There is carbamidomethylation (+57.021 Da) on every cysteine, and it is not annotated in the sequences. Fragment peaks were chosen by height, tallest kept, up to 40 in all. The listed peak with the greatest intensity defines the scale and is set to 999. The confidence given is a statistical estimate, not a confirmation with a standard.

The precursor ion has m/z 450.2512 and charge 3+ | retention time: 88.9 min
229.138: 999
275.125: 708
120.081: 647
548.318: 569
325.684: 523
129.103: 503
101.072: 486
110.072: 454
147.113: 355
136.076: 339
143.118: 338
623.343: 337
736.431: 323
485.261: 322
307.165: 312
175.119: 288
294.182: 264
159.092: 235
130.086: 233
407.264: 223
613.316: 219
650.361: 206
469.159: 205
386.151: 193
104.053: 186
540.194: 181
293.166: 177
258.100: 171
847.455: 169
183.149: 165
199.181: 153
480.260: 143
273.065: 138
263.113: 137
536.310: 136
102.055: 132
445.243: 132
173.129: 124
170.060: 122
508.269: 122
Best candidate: HHPLQLSELFK
Conf.: high, 99%
PTMs: none; Elemental formula: C63H97N17O16; Share of listed intensity explained: 50%; Bond coverage: 8 of 10; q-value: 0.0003; Protein match: Ribosome quality control complex subunit 1 (RQC1, Q05468); Location: 529-539; Species: Saccharomyces cerevisiae; Precursor neutral mass: 1347.732 Da; Order not shown by the fragments: P3-L4
Matched peaks: {"b2": 275.125, "imm(F)": 120.081, "y1-H2O": 129.103, "imm(Q)": 101.072, "imm(H)": 110.072, "y1": 147.113, "y5": 623.343, "y6": 736.431, "b4": 485.261, "b5^2": 307.165, "y2": 294.182, "y1-NH3": 130.086, "y3": 407.264, "b5": 613.316, "y7-NH3": 847.455, "y4": 536.310, "imm(E)": 102.055}

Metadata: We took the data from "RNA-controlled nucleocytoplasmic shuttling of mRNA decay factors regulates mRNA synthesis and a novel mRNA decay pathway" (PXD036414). Sample: Saccharomyces cerevisiae. Sample conditions: treatment: anti-FLAG pull-down (bait Xrn1-FLAG); extract: SDS-PAGE in-gel tryptic digest. Peptides were produced with trypsin as the protease. The fragmentation method was HCD, and the measurements were made on Q Exactive.